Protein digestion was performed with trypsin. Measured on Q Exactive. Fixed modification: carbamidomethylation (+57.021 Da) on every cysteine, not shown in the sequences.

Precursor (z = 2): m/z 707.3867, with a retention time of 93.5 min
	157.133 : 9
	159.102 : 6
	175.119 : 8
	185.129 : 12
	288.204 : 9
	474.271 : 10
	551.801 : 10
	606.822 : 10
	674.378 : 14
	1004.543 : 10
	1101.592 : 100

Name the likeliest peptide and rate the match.
IAQPTTQSLGELR (0.99)

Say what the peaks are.
mz,ion
175.119,y1
288.204,y2
474.271,y4
674.378,y6
1004.543,y9
1101.592,y10
185.129,b2
606.822,y11-NH3++
157.133,a2

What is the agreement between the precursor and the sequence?
Computed m/z 707.3884, giving -2.5 ppm error.

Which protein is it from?
Lipoprotein (PA4058, Q9HWX0), residues 139 to 151.

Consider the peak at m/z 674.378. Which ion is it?
m/z 674.378 is labelled y6, which refers to the last 6 residues (SLGELR), charge 1+.